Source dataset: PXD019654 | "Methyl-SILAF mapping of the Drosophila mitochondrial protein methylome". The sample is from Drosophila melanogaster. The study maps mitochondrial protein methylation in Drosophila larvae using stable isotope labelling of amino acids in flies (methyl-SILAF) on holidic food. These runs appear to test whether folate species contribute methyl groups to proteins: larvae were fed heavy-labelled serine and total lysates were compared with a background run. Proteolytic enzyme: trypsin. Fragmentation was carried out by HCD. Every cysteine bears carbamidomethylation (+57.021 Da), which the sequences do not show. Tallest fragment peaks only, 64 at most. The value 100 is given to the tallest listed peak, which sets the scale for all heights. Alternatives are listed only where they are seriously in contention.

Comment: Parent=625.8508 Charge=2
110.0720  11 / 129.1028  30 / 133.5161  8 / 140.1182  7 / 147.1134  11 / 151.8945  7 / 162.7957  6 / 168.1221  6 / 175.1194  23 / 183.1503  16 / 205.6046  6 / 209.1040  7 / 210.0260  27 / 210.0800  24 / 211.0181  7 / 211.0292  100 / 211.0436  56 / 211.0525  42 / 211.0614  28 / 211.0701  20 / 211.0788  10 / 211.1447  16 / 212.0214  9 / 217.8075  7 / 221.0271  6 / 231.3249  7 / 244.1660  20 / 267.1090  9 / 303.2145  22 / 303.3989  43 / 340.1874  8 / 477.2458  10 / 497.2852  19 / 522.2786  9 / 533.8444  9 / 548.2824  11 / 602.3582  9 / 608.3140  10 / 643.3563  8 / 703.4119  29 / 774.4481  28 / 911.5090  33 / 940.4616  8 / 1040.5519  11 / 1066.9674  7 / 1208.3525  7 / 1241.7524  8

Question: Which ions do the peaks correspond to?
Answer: 911.5090 [y8]; 703.4119 [y6]; 774.4481 [y7]; 175.1194 [y1]; 303.2145 [y2]; 183.1503 [a2]; 211.1447 [b2]; 1040.5519 [y9]; 110.0720 [imm H]; 548.2824 [b5]; 477.2458 [b4]; 602.3582 [y5]; 340.1874 [b3]

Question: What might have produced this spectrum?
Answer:
- PLEHATGIEKR	confident

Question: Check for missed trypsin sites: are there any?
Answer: 1 left uncut: after K10.

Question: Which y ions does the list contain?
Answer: y1, y2, y5, y6, y7, y8 and y9.